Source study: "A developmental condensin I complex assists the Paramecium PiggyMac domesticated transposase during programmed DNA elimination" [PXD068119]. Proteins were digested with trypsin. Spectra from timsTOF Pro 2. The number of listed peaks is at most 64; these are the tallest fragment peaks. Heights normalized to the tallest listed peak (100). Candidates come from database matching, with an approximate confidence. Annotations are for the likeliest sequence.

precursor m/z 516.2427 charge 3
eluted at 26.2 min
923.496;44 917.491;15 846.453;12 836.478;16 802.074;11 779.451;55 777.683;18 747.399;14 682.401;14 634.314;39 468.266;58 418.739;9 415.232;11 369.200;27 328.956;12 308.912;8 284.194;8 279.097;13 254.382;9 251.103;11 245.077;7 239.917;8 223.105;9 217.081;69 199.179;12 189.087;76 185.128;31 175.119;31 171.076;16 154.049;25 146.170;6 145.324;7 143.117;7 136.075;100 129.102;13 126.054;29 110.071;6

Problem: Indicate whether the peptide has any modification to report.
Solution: Yes, the following: carbamidomethylation on H12.

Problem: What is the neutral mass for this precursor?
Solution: The calculation (m/z − 1.00728) × 3 returns 1545.706 Da.

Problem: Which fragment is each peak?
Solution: {"y1 +R": 175.119, "y2 +H(cam)": 369.200, "y3 +V": 468.266, "y5 +TI": 682.401, "y6 +P": 779.451, "y7 +G": 836.478, "y7^2": 418.739, "y8 +S": 923.496, "b2 +SE": 217.081, "a2": 189.087, "int. DE": 245.077, "int. YD-CO": 251.103, "int. YD": 279.097, "imm H": 110.071, "imm Y": 136.075}

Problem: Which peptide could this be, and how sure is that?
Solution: SEYDESGPTIVH(cam)R - high

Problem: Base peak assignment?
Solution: Ion imm Y is the peak at m/z 136.075: the immonium ion of tyrosine.

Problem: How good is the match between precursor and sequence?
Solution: The computed m/z is 516.2426; the error is therefore +0.2 ppm.

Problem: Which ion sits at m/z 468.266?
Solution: The peak at m/z 468.266 is the ion y3, which here means the last 3 residues (VHR), charge 1+.